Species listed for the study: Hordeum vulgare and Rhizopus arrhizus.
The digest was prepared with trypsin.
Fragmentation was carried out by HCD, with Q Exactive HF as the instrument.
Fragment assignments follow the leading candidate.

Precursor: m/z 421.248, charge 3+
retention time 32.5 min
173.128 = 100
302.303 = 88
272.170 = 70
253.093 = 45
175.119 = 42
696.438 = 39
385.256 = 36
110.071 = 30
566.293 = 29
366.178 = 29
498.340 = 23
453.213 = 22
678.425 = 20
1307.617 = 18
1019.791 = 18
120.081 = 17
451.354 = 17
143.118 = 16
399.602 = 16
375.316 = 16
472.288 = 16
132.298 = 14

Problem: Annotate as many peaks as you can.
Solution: 110.071 (imm H); 173.128 (a2+); 175.119 (y1+); 253.093 (int. DH); 272.170 (y2+); 366.178 (int. IDH); 385.256 (y3+); 453.213 (b4+); 498.340 (y4+); 566.293 (b5+); 678.425 (y6-H2O+); 696.438 (y6+)

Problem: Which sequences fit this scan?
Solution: SIDHLPTLLPR
Match confidence: very strong

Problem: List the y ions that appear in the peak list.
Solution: y1, y2, y3, y4 and y6.

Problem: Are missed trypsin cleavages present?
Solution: None present.